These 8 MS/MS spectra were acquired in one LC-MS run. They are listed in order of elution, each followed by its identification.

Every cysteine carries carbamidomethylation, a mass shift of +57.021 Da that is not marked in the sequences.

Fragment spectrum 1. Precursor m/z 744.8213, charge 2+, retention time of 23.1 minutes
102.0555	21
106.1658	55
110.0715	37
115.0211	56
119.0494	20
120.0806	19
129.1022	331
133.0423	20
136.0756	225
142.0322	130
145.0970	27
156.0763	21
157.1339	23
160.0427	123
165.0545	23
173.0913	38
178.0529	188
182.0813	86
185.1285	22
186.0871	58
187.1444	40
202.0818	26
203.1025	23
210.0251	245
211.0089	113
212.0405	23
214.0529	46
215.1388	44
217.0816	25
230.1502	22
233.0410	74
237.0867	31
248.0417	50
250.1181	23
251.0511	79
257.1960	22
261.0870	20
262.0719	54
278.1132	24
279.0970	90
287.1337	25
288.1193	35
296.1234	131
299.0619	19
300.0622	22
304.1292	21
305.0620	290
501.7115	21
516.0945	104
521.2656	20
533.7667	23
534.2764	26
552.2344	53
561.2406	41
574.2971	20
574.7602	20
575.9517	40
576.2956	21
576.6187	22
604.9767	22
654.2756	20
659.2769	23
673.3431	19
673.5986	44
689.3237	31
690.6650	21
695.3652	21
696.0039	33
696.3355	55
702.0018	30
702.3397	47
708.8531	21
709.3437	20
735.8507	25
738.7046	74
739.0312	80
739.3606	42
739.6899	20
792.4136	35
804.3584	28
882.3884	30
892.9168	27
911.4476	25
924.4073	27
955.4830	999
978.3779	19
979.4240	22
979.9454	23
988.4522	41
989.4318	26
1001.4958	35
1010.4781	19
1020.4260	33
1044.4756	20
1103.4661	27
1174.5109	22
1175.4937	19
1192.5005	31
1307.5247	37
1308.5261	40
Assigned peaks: 136.0756 immonium Y; 296.1234 y2; 279.0970 y2-17; 182.0813 y1; 552.2344 b10-18^2; 215.1388 b2; 561.2406 b10^2; 187.1444 a2; 1020.4260 b9; 1192.5005 b11; 689.3237 b6; 804.3584 b7; 1103.4661 b10-18; 278.1132 y2-18; 1174.5109 b11-18; 501.7115 b9-18^2; 102.0555 immonium E; 574.2971 b5; 133.0423 immonium C(cam); 1175.4937 b11-17
Candidates:
* LTKCADDSETANY via the M+1 peak, probability 0.99
Mods: only the fixed ones; Neutral mass: 1487.628 Da (M+1 peak); Order not shown by the fragments: L1-T2, K3-A5, S8-E9

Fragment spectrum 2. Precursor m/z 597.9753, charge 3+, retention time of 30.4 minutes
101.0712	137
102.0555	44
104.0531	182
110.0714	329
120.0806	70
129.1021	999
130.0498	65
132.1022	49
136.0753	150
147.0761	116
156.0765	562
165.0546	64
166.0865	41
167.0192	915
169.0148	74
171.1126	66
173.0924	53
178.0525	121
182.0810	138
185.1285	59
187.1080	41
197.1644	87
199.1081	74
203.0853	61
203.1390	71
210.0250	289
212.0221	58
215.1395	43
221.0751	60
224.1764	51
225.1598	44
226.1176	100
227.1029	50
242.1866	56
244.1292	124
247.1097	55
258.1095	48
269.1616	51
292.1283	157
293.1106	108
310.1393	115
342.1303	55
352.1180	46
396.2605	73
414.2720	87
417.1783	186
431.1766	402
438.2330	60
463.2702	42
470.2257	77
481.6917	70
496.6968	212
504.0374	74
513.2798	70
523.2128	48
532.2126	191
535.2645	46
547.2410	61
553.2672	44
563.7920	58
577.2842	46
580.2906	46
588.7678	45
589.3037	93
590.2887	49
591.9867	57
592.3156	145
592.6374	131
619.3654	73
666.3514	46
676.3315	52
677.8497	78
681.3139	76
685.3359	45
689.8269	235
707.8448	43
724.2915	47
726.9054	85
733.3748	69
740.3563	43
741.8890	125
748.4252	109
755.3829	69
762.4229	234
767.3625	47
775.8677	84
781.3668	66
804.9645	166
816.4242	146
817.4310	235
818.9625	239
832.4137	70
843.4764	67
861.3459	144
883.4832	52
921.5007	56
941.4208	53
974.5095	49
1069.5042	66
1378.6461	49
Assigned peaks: 689.8269 y11^2; 292.1283 y2-18; 136.0753 immonium Y; 182.0810 y1; 101.0712 immonium Q; 741.8890 b13^2; 310.1393 y2; 293.1106 y2-17; 414.2720 b4; 775.8677 y13^2; 677.8497 b12^2; 681.3139 y11-17^2; 396.2605 b4-18; 832.4137 y14^2; 733.3748 b13-17^2; 755.3829 b7; 781.3668 y6; 438.2330 y3; 563.7920 b10^2; 242.1866 b2; 883.4832 b8; 224.1764 b2-18; 1378.6461 y11; 767.3625 y13-17^2; 666.3514 y5; 225.1598 b2-17; 553.2672 y4; 102.0555 immonium E; 740.3563 y12^2
Candidates:
* KLATPEDKQDIDKQY, probability 0.99
Mods: none; Error: -0.5 ppm; Neutral mass: 1790.904 Da; Order not shown by the fragments: P5-D7

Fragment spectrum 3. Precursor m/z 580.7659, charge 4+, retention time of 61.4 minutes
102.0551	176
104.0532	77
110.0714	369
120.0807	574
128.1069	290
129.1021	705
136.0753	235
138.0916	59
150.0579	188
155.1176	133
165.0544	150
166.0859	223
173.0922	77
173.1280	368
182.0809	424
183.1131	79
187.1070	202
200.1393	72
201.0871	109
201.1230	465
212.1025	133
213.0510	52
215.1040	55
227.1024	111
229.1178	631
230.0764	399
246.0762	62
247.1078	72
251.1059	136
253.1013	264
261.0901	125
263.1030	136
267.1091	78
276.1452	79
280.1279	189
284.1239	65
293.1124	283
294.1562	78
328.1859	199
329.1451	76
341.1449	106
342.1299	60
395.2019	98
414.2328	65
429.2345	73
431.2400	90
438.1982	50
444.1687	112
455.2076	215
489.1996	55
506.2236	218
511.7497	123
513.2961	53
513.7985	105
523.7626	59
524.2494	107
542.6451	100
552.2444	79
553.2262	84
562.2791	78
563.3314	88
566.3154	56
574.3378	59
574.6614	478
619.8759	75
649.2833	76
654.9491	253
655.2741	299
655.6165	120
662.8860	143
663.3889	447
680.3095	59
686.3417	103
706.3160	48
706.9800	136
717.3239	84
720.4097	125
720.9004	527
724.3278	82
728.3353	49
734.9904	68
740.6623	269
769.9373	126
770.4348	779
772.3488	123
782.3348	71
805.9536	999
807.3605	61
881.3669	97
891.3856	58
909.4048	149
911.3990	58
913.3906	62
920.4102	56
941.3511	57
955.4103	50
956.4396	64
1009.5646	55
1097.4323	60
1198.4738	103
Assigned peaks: 120.0807 immonium F; 201.1230 b2; 182.0809 y1; 110.0714 immonium H; 173.1280 a2; 293.1124 y2-18; 740.6623 y19^3; 654.9491 y16^3; 136.0753 immonium Y; 455.2076 y7^2; 102.0551 immonium E; 909.4048 y7; 706.9800 y18^3; 511.7497 y8^2; 772.3488 y6; 395.2019 int(TGVH); 183.1131 b2-18; 294.1562 int(GVH); 649.2833 b12^2; 913.3906 y15^2
Candidates:
* VTGVHEEATEEDIHDKFAEY via the M+1 peak, probability 0.90
Mods: none; Neutral mass: 2319.034 Da (M+1 peak); Order not shown by the fragments: G3-V4, E6-D12, D15-E19

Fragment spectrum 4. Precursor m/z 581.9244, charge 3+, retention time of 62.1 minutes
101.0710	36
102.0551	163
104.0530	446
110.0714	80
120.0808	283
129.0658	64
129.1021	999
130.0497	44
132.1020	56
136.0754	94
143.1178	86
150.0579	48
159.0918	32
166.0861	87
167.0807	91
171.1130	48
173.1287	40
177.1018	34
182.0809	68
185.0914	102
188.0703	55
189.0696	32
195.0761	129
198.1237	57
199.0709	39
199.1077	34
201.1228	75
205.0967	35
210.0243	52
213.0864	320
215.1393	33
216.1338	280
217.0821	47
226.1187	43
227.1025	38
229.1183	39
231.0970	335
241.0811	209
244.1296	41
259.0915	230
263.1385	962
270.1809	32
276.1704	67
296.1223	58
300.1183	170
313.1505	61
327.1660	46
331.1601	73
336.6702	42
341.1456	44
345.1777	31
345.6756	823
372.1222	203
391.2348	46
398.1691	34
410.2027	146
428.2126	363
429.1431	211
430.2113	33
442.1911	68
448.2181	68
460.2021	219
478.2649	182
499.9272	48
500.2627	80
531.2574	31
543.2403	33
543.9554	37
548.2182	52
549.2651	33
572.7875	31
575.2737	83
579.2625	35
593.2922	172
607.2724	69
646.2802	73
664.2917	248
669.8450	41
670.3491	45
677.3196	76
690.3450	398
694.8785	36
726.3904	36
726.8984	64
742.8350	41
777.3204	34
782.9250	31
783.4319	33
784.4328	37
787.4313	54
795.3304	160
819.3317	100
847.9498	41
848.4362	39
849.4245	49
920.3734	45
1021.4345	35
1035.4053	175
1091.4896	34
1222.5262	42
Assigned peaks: 263.1385 y2; 345.6756 y6^2; 104.0530 immonium M; 690.3450 y6; 428.2126 int(PDSK); 231.0970 a2; 213.0864 int(DP); 120.0808 immonium F; 216.1338 int(SK); 259.0915 b2; 460.2021 int(KDTD); 429.1431 b4-18; 241.0811 b2-18; 372.1222 b3-18; 478.2649 y4; 1035.4053 b9-18; 593.2922 y5; 300.1183 int(PDS); 102.0551 a1; 185.0914 int(DP-28); 819.3317 b7-18; 166.0861 y1; 575.2737 y10^2; 677.3196 y12^2; 331.1601 int(DSK); 448.2181 int(GFKD); 276.1704 int(FK); 313.1505 int(DSK-18); 198.1237 int(SK-18); 217.0821 int(DT); 391.2348 y3; 327.1660 int(KDT-18); 920.3734 b8-18; 336.6702 y6-18^2; 244.1296 int(KD); 742.8350 y13^2; 199.0709 int(DT-18); 205.0967 int(GF); 177.1018 int(GF-28); 189.0696 int(MG); 345.1777 int(KDT)
Candidates:
* EEMGFKDTDPDSKPF via the M+1 peak, probability 0.99
Mods: none; Neutral mass: 1742.751 Da (M+1 peak); Order not shown by the fragments: G4-F5, K6-D9

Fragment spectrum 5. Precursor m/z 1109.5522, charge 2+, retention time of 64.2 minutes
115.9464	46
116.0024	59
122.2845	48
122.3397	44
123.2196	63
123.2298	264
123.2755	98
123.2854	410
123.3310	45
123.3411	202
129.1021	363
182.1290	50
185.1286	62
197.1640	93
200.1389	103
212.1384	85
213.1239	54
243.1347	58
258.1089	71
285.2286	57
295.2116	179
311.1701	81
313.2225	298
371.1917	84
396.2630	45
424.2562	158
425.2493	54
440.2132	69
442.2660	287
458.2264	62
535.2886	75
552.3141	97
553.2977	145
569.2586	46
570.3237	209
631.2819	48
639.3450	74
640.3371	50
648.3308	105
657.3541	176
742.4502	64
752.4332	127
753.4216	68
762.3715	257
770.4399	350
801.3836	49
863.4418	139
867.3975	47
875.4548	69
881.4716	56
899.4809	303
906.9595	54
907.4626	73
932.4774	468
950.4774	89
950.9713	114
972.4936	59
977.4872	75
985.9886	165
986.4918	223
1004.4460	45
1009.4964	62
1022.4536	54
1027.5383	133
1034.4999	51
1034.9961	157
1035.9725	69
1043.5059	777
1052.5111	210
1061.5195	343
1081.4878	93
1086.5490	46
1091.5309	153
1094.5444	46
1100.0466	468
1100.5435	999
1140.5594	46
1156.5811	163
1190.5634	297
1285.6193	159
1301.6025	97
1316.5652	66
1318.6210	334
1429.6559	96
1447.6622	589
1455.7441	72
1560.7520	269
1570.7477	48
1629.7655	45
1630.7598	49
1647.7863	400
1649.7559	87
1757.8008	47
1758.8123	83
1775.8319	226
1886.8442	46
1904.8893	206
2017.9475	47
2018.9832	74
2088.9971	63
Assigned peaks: 1100.5435 precursor-17^2; 1043.5059 b19^2; 1447.6622 y13; 1100.0466 precursor-18^2; 932.4774 y9; 1647.7863 y15; 770.4399 b7; 1061.5195 y10; 1318.6210 y12; 899.4809 b8; 313.2225 b3; 1190.5634 y11; 442.2660 b4; 1560.7520 y14; 762.3715 y7; 1775.8319 y16; 986.4918 b18^2 13C; 570.3237 b5; 1904.8893 y17; 295.2116 b3-18; 657.3541 b6; 985.9886 b18^2; 1156.5811 b10; 1285.6193 b11; 424.2562 b4-18; 1034.9961 b19-17^2; 553.2977 b5-17; 863.4418 b15^2; 1027.5383 b9; 752.4332 b7-18; 950.9713 b17^2 13C; 648.3308 y6; 200.1389 b2; 1301.6025 y12-17; 552.3141 b5-18; 1429.6559 y13-18; 950.4774 b17^2; 371.1917 int(IEQ); 1758.8123 y16-17; 977.4872 b18-17^2; 639.3450 b6-18; 907.4626 b16^2 13C; 258.1089 int(EQ); 875.4548 y8; 2088.9971 y19; 185.1286 int(AI); 458.2264 int(IEQS); 243.1347 int(IE); 285.2286 a3; 881.4716 b8-18; 906.9595 b16^2; 1034.4999 b19-18^2; 182.1290 b2-18; 1630.7598 y15-17; 2017.9475 y18; 1629.7655 y15-18
Candidates:
* KAIEQSIEQEEGLNRSSADL via the M+1 peak, probability 0.99
Mods: none; Neutral mass: 2217.090 Da (M+1 peak); Order not shown by the fragments: none

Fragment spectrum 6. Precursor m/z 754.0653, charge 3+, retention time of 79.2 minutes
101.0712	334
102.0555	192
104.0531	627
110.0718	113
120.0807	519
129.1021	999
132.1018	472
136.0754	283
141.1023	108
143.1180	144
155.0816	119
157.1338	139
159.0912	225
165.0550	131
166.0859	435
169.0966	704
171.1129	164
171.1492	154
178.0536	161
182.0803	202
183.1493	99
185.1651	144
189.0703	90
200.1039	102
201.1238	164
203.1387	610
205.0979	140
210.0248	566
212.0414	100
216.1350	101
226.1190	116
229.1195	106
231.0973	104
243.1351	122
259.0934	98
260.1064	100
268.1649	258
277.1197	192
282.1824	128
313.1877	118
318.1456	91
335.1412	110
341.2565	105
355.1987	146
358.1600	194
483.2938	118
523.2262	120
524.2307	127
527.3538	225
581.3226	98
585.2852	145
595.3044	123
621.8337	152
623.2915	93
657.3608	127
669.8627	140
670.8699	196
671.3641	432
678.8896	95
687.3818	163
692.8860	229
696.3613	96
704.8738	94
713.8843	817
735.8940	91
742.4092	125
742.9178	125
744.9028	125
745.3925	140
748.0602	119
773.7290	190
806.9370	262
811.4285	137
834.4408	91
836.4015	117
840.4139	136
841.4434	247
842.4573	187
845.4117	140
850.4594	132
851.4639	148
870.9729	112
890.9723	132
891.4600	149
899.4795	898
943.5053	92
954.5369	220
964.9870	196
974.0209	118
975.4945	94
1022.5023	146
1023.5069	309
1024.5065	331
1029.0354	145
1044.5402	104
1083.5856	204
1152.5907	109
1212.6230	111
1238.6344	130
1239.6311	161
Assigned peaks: 899.4795 b18^2; 104.0531 immonium M; 203.1387 y2; 132.1018 y1; 101.0712 immonium Q; 806.9370 b15^2; 692.8860 b13^2; 527.3538 b5; 964.9870 b19^2; 102.0555 immonium E; 842.4573 b16^2; 687.3818 b6; 1029.0354 b20^2; 890.9723 b18-17^2; 282.1824 int(PAI); 742.4092 b14^2; 742.9178 b14^2 13C; 748.0602 precursor-17^3; 313.1877 y3-18; 870.9729 b17^2; 341.2565 b3; 975.4945 b9
Candidates:
* KVLSVCSSNKPAIVEAGGMQAL via the M+1 peak, probability 0.99
Mods: only the fixed ones; Neutral mass: 2259.174 Da (M+1 peak); Order not shown by the fragments: K1-L3, S4-V5, S7-N9, K10-I13

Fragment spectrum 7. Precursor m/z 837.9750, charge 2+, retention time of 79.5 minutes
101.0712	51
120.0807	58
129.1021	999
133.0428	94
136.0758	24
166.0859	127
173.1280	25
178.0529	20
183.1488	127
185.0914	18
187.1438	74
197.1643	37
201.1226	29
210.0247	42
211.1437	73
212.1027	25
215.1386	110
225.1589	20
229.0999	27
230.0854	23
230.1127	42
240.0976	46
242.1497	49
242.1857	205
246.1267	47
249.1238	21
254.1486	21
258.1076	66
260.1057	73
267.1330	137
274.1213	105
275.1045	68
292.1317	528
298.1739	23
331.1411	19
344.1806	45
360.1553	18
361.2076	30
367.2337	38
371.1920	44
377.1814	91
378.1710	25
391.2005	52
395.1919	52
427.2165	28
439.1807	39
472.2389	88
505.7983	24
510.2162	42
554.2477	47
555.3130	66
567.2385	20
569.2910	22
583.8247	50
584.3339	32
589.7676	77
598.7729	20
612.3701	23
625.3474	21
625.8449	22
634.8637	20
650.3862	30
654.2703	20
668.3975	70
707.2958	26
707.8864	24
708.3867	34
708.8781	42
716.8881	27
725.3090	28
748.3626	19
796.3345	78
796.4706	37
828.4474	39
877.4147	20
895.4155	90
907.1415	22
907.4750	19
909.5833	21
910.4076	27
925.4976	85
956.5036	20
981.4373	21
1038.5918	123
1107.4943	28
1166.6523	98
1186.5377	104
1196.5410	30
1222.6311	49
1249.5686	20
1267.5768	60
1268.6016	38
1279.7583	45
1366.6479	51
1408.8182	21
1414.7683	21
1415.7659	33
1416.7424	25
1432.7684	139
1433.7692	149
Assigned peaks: 242.1857 b2; 1433.7692 y12 13C; 1432.7684 y12; 267.1330 y2; 166.0859 y1; 377.1814 y3-18; 668.3975 b6; 120.0807 immonium F; 395.1919 y3; 101.0712 immonium Q; 1222.6311 y10; 1279.7583 b11; 708.3867 y12-18^2 13C; 1415.7659 y12-18 13C; 650.3862 b6-18; 716.8881 y12^2; 707.8864 y12-18^2; 1414.7683 y12-18; 249.1238 y2-18; 909.5833 b8; 225.1589 b2-17
Candidates:
* LKPISEKIQEIQTF via the M+1 peak, probability 0.99
Mods: none; Neutral mass: 1673.935 Da (M+1 peak); Order not shown by the fragments: L1-K2, P3-I4, S5-E6, K7-I8, Q9-I11

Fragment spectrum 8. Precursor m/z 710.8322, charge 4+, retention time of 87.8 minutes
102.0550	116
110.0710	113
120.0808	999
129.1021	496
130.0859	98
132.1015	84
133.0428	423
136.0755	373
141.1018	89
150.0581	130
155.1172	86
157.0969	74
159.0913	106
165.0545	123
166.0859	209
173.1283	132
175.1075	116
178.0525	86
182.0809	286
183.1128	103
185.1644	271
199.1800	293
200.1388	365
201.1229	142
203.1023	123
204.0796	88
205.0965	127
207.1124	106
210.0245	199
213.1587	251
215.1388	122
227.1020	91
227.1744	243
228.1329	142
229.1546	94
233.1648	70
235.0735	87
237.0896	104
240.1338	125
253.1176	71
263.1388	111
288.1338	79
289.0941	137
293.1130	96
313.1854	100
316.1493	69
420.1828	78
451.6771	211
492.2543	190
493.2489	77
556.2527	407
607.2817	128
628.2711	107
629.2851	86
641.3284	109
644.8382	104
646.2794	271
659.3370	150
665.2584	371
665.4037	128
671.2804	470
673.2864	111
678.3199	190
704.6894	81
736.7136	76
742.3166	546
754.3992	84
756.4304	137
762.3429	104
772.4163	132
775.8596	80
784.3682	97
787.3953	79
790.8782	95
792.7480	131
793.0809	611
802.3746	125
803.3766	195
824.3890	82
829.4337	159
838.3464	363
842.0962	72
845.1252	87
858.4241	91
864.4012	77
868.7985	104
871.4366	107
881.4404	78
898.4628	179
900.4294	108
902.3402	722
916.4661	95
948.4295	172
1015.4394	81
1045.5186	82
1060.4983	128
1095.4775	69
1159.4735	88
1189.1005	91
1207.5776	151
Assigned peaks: 120.0808 immonium F; 902.3402 y7; 742.3166 y6; 671.2804 y5; 133.0428 immonium C(cam); 556.2527 y4; 136.0755 immonium Y; 838.3464 y7-64; 182.0809 y1; 451.6771 y7^2; 678.3199 y6-64; 492.2543 y4-64; 607.2817 y5-64; 203.1023 b2; 175.1075 a2; 628.2711 y11-17^2; 762.3429 b7; 313.1854 int(PSK); 784.3682 b15^2; 1159.4735 y10; 1015.4394 y8; 775.8596 b15-17^2
Candidates:
* TTCQSIAFPSKTSASIGSLCADARM[Oxidation]Y via the M+1 peak, probability 0.90
Mods: oxidation on M25; Neutral mass: 2839.300 Da (M+1 peak); Order not shown by the fragments: C3-A7, F8-S15, G17-S18, A23-M25

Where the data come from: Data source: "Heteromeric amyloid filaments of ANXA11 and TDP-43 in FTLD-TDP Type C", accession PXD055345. Taxon: Homo sapiens. Conditions of this sample: material: prefrontal cortex, sarkosyl-insoluble filament extract; clinical group: FTLD-TDP type C; extract: sarkosyl-insoluble, chymotrypsin digest; fraction: 1. The protease used was chymotrypsin. Fragmentation was carried out by HCD, with Q Exactive Plus as the instrument.